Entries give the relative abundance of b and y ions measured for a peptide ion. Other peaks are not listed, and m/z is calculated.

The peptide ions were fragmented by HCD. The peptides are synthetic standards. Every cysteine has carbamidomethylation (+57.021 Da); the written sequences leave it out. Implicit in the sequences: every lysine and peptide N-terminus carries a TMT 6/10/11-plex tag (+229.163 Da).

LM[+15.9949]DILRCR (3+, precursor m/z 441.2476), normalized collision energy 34
> 175.119 4 "y1"
> 335.150 4 "y2"
> 343.254 5 "b1"
> 359.213 100 "y5 2+"
> 416.727 4 "y6 2+"
> 605.317 7 "b3"

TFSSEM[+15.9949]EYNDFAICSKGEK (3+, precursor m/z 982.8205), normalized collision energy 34
> 331.218 37 "b1"
> 376.276 60 "y1"
> 460.302 11 "y4 2+"
> 478.286 25 "b2"
> 503.818 17 "y5 2+"
> 505.318 7 "y2"
> 562.340 37 "y3"
> 565.318 22 "b3"
> 583.834 47 "y6 2+"
> 640.376 33 "y7 2+"
> 652.350 11 "b4"
> 675.894 29 "y8 2+"
> 749.429 100 "y9 2+"
> 781.393 39 "b5"
> 806.942 14 "y10 2+"
> 863.964 23 "y11 2+"
> 928.428 6 "b6"
> 945.495 26 "y12 2+"
> 1006.630 18 "y5"
> 1010.017 11 "y13 2+"
> 1057.471 13 "b7"
> 1083.534 4 "y14 2+"
> 1166.660 35 "y6"
> 1235.088 4 "y17 2+"
> 1279.744 14 "y7"
> 1308.622 7 "y18 2+"
> 1350.781 9 "y8"
> 1449.604 5 "b10"

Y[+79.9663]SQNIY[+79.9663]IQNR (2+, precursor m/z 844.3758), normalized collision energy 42
> 175.119 87 "y1"
> 289.162 42 "y2"
> 417.220 39 "y3"
> 473.200 66 "b1"
> 530.305 28 "y4"
> 560.232 22 "b2"
> 688.290 34 "b3"
> 773.334 16 "y5"
> 802.333 100 "b4"
> 886.418 11 "y6"
> 915.417 41 "b5"
> 1000.461 8 "y7"
> 1158.447 12 "b6"
> 1215.552 8 "y9"
> 1271.531 2 "b7"

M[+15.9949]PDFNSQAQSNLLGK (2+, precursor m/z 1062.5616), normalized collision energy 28
> 376.276 27 "y1"
> 377.206 100 "b1"
> 433.297 79 "y2"
> 546.381 40 "y3"
> 589.285 43 "b3"
> 659.465 14 "y4"
> 736.354 8 "b4"
> 773.508 14 "y5"
> 850.397 9 "b5"
> 860.540 25 "y6"
> 874.462 42 "y14 2+"
> 937.429 4 "b6"
> 988.599 17 "y7"
> 1059.636 22 "y8"
> 1065.487 8 "b7"
> 1136.524 6 "b8"
> 1187.695 8 "y9"
> 1264.583 5 "b9"
> 1274.727 10 "y10"
> 1388.770 8 "y11"
> 1465.658 3 "b11"
> 1535.838 15 "y12"
> 1578.742 3 "b12"
> 1747.918 13 "y14"

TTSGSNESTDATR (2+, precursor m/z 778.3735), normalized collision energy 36
> 175.119 30 "y1"
> 331.218 28 "b1"
> 347.204 100 "y3"
> 432.266 17 "b2"
> 519.298 9 "b3"
> 563.278 6 "y5"
> 576.319 7 "b4"
> 650.310 20 "y6"
> 663.351 12 "b5"
> 777.394 12 "b6"
> 779.353 12 "y7"
> 906.437 30 "b7"
> 993.469 7 "b8"
> 1037.449 8 "y10"
> 1124.481 9 "y11"
> 1209.543 31 "b10"
> 1225.529 16 "y12"
> 1280.580 8 "b11"

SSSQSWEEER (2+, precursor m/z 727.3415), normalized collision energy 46
> 175.119 100 "y1"
> 304.162 61 "y2"
> 317.202 25 "b1"
> 404.234 21 "b2"
> 433.204 22 "y3"
> 491.266 31 "b3"
> 562.247 6 "y4"
> 619.325 47 "b4"
> 706.357 47 "b5"
> 748.326 7 "y5"
> 835.358 8 "y6"
> 892.436 10 "b6"
> 963.417 2 "y7"
> 1021.479 6 "b7"
> 1050.449 4 "y8"
> 1137.481 4 "y9"
> 1150.521 1 "b8"

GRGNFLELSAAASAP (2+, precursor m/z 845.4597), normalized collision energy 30
> 187.108 100 "y2"
> 502.280 11 "b7 2+"
> 558.822 9 "b8 2+"
> 602.338 18 "b9 2+"
> 614.357 1 "b4"
> 637.856 30 "b10 2+"
> 673.375 43 "b11 2+"
> 708.893 13 "b12 2+"
> 752.409 32 "b13 2+"
> 761.426 1 "b5"
> 874.510 2 "b6"
> 1003.552 5 "b7"
> 1116.636 2 "b8"
> 1203.668 2 "b9"
> 1274.705 2 "b10"
> 1345.743 4 "b11"
> 1503.812 11 "b13"

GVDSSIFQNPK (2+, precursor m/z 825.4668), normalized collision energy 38
> 287.192 20 "b1"
> 376.276 21 "y1"
> 386.260 17 "b2"
> 473.328 100 "y2"
> 501.287 53 "b3"
> 587.371 16 "y3"
> 675.351 26 "b5"
> 715.430 6 "y4"
> 788.435 19 "b6"
> 862.498 8 "y5"
> 935.504 11 "b7"
> 975.582 1 "y6"
> 1062.615 2 "y7"
> 1063.562 11 "b8"
> 1149.646 6 "y8"
> 1177.605 10 "b9"
> 1264.673 1 "y9"

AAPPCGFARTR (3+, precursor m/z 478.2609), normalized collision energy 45
> 175.119 34 "y1"
> 276.167 5 "y2"
> 301.207 28 "b1"
> 354.201 2 "y6 2+"
> 372.244 100 "b2"
> 469.297 7 "b3"
> 482.743 10 "y8 2+"
> 503.305 2 "y4"
> 531.269 5 "y9 2+"
> 707.395 2 "y6"
> 726.381 1 "b5"
> 867.425 2 "y7"
> 964.478 3 "y8"
> 1001.508 1 "b8"

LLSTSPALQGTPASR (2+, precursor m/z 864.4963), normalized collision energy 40
> 175.119 36 "y1"
> 262.151 6 "y2"
> 343.254 100 "b1"
> 430.241 30 "y4"
> 456.338 35 "b2"
> 531.289 4 "y5"
> 543.370 28 "b3"
> 588.310 12 "y6"
> 644.418 20 "b4"
> 716.369 8 "y7"
> 731.450 31 "b5"
> 829.453 6 "y8"
> 899.540 26 "b7"
> 997.543 27 "y10"
> 1012.624 12 "b8"
> 1084.575 14 "y11"
> 1185.622 13 "y12"
> 1272.654 27 "y13"
> 1385.738 22 "y14"